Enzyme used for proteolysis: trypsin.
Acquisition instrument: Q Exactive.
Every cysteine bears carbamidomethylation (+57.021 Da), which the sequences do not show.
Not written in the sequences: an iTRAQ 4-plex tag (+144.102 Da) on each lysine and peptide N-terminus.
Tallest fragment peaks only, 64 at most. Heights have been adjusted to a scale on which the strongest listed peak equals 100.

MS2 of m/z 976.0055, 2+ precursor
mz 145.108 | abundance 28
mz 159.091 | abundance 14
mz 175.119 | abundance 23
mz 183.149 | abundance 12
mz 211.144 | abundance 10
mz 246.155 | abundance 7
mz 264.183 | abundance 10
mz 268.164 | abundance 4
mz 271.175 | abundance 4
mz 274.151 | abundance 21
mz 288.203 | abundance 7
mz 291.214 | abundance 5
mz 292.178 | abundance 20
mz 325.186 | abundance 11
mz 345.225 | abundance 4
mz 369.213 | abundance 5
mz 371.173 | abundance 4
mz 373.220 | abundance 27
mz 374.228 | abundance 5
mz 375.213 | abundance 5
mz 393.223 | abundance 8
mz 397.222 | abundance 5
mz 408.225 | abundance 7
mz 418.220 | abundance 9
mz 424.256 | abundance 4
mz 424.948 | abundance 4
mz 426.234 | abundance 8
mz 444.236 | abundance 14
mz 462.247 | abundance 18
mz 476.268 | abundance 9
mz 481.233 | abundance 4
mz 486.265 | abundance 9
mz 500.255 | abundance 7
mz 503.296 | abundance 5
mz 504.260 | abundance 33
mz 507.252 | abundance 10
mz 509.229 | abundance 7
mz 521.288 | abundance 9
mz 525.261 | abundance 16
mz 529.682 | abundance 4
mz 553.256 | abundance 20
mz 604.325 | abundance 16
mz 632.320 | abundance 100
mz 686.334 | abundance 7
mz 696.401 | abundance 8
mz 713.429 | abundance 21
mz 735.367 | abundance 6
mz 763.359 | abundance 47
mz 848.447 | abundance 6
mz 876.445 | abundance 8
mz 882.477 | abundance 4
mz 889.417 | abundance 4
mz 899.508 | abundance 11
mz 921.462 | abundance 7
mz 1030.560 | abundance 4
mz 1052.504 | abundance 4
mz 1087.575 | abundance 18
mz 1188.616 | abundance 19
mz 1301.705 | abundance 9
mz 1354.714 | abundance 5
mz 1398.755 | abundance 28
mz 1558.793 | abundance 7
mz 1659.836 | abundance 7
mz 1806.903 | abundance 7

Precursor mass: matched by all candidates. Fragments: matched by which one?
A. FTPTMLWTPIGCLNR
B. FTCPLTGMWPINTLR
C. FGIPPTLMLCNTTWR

Choose B, FTCPLTGMWPINTLR. Looking at matched b and y ions, we get 5 for A, 17 for B and 4 for C.

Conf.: confident, 99%
Ions assigned: 1398.76 (y12), 145.11 (whole tag), 175.12 (y1), 713.43 (y6), 292.18 (b1), 553.26 (b3), 1188.62 (y10), 1087.58 (y9), 525.26 (a3), 159.09 (imm(W)), 325.19 (PIN internal), 899.51 (y7), 264.18 (a1), 486.27 (y4-NH3), 1301.71 (y11), 696.40 (y6-NH3), 426.23 (PINT internal), 393.22 (b2), 288.20 (y2), 1659.84 (y14), 686.33 (PLTGMW internal), 500.26 (PLTGM internal), 921.46 (b7), 1558.79 (y13), 397.22 (WPI internal), 375.21 (b2-H2O), 369.21 (PLTG internal), 503.30 (y4), 1030.56 (y8), 882.48 (y7-NH3), 371.17 (CPL internal), 1052.50 (b8), 271.18 (y2-NH3)